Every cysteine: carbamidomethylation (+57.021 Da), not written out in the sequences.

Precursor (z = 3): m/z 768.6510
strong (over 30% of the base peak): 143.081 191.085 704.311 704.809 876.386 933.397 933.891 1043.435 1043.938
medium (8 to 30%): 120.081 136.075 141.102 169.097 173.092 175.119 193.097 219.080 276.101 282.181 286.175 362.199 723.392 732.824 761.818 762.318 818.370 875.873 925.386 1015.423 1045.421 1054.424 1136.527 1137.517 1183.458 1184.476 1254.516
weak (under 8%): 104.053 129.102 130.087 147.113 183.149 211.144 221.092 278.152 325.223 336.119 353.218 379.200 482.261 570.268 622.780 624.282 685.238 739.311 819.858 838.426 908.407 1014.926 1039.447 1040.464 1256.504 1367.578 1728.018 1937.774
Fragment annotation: 175.119 y1 +R, 723.392 y6, 362.199 y6^2+, 838.426 y7 +D, 622.780 y11^2+, 704.311 y12^2+ +Y, 761.818 y13^2+ +D, 818.370 y14^2+ +L, 875.873 y15^2+ +D, 933.397 y16^2+ +D, 1014.926 y17^2+ +Y, 1043.435 y18^2+ +G, 219.080 b2 +SM, 276.101 b3 +G, 1039.447 y9-NH3, 191.085 a2, 336.119 int(GYD), 104.053 Imm-M, 136.075 Imm-Y, 704.809 y12^2+ iso1, 762.318 y13^2+ iso1, 933.891 y16^2+ iso1, 1043.938 y18^2+ iso1
Putative peptide: SMGYDDLDYGMMSDYGTARR
Estimated confidence: 0.99
Modified residues: none | Precursor error: +0.8 ppm | Matched intensity: 55% | Cleavages seen: 11 of 19 | Protein: Catenin delta-1 (CTNND1, O60716) | Position in protein: 288-307 | Order not shown by the fragments: S1-M2, G10-S13, Y15-R19

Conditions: organism=Homo sapiens. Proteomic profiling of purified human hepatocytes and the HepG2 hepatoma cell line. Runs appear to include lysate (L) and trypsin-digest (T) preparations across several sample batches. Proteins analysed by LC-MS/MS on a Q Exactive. Experimental condition: method: Q Exactive, LC-MS/MS. Digest: trypsin. Acquired with HCD fragmentation.